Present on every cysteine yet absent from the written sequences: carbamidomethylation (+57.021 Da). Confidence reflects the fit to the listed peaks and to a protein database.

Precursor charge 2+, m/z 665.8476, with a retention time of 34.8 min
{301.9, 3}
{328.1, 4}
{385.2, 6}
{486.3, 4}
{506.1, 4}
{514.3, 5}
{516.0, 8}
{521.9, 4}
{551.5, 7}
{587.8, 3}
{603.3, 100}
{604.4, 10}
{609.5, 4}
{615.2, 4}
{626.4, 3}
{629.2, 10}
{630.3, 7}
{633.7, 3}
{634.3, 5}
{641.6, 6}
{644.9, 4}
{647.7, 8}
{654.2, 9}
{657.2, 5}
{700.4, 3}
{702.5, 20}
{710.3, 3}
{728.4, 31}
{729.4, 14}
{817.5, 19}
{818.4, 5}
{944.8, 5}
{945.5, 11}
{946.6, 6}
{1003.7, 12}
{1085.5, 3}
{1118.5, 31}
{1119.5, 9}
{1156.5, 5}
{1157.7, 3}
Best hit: LVDWDVPM(ox)LAR, probability 99%
Mass error: +4.2 ppm
Matched intensity: 73%
Bond coverage: 8 of 10
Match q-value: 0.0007
Precursor neutral mass: 1329.681 Da
Fragment ions: y5 603.3, b6 728.4, y9 1118.5, y6 702.5, y7 817.5, b6 13C 729.4, y8 1003.7, y5 13C 604.4, b5 629.2, y9 13C 1119.5, b10 1156.5, b4 514.3, y7 13C 818.4, y10++ 609.5, a4 486.3, b3 328.1, b10 13C 1157.7, b9 1085.5, a6 700.4, b6-H2O 710.3

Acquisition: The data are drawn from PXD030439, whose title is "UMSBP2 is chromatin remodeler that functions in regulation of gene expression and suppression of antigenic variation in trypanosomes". Biological source: Trypanosoma brucei. Sample conditions: material: cell lysate; treatment: affinity pull-down with TbUMSBP2 bait; extract: high-salt eluate, SDS-PAGE gel band, tryptic digest. Digestion was done with trypsin. Measured on LTQ Orbitrap (CID). Low-resolution MS/MS; allow 0.5 m/z on fragment masses.